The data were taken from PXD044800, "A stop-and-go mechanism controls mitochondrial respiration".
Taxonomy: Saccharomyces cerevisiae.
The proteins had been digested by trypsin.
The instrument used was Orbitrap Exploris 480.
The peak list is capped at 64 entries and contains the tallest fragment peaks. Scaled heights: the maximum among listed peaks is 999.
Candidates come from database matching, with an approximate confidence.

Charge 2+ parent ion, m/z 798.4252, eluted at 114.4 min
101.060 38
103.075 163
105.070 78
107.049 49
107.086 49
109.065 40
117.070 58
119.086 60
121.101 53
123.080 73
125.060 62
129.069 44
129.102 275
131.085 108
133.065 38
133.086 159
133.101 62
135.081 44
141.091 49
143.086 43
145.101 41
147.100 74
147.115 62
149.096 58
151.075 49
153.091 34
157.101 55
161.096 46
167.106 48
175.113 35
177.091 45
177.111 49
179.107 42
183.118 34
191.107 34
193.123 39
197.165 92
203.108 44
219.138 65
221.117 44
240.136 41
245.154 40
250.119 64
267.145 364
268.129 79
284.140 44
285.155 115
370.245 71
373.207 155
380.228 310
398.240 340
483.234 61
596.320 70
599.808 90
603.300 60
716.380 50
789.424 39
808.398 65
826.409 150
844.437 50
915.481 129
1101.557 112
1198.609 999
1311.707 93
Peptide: QK(+27.99)LPWAQLTEPEK
Posterior probability: 55%
Other candidates: (+27.99)-QKLPWAQLTEPEK 35%
Source protein: Cytochrome c oxidase subunit 5A, mitochondrial (COX5A, P00424)
Residues: 57-69
Fragment matches for the leading candidate:
  129.102 y1-18
  147.115 y1
  267.145 b2-18
  268.129 b2-17
  284.140 int(PW)
  285.155 b2
  370.245 a3
  373.207 y3
  380.228 b3-18
  398.240 b3
  483.234 int(PWAQ)
  596.320 int(PWAQL)
  599.808 y10^2+
  603.300 y5
  716.380 y6
  789.424 precursor-18^2+
  844.437 y7
  915.481 y8
  1101.557 y9
  1198.609 y10
  1311.707 y11